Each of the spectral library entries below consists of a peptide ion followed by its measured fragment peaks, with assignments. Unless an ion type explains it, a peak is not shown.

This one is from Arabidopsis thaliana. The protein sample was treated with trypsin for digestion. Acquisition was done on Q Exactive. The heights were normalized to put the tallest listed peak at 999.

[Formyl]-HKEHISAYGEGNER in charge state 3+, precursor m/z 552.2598
661.293 = 999 y6+
982.428 = 538 y9+
475.228 = 462 y4+
824.357 = 417 y7+
136.076 = 397 Y immonium
895.395 = 258 y8+
604.271 = 190 y5+
175.120 = 160 y1+
560.263 = 131 b4+
337.174 = 123 b5++
407.207 = 121 b7-H2O++
166.062 = 109 b1+
416.210 = 106 b7++
542.250 = 101 b4-H2O+
532.264 = 90 a4+
371.686 = 74 b6-H2O++
271.629 = 49 b4-H2O++
405.191 = 49 b3-H2O+
586.264 = 44 y5-H2O+
423.199 = 42 b3+
831.413 = 39 b7+
280.634 = 37 b4++
159.077 = 35 int SA
276.147 = 34 b2-H2O+
964.414 = 33 y9-H2O+
643.281 = 32 y6-H2O+
380.693 = 31 b6++
Posterior probability: 0.85

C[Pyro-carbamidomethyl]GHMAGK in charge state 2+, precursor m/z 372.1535
338.094 = 999 b3+
129.103 = 541 y1-H2O+
469.135 = 404 b4+
310.099 = 389 a3+
204.135 = 313 y2+
147.114 = 301 y1+
130.087 = 300 y1-NH3+
275.173 = 254 y3+
406.214 = 235 y4+
540.172 = 185 b5+
441.139 = 126 a4+
272.141 = 109 y5++
597.195 = 85 b6+
186.125 = 83 y2-H2O+
187.109 = 38 y2-NH3+
269.107 = 35 int HM
260.108 = 20 int MAG
203.087 = 15 int MA
300.653 = 14 y6++
Posterior probability: 0.90